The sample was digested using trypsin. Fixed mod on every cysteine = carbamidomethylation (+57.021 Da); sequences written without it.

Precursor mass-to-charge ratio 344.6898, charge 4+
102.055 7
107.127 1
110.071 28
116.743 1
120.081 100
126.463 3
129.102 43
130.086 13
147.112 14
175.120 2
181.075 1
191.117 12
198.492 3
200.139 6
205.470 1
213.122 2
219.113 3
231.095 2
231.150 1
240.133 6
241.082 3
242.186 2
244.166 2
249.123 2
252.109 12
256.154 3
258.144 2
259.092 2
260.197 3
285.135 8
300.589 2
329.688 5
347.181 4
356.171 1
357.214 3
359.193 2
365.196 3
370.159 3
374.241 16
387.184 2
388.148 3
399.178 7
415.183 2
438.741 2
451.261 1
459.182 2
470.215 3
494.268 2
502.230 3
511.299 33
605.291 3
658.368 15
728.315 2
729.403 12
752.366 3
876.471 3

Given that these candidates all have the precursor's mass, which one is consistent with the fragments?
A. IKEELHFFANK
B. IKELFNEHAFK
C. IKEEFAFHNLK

Pick C, IKEEFAFHNLK.

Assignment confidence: 99%
Fragment matches: y1 +K 147.112, y2 +L 260.197, y3 +N 374.241, y4 +H 511.299, y4++ 256.154, y5 +F 658.368, y5++ 329.688, y6 +A 729.403, y7 +F 876.471, y7++ 438.741, b2 +IK 242.186, y1-H2O 129.102, y1-NH3 130.086, y3-NH3 357.214, y4-NH3 494.268, int(FA-CO) 191.117, int(FA) 219.113, int(EE-CO) 231.095, int(KE-H2O) 240.133, int(EE-H2O) 241.082, int(HN) 252.109, int(KE) 258.144, int(EE) 259.092, int(FH) 285.135, int(AFH) 356.171, int(HNL) 365.196, int(FHN) 399.178, int(AFHN) 470.215, E immonium 102.055, H immonium 110.071, F immonium 120.081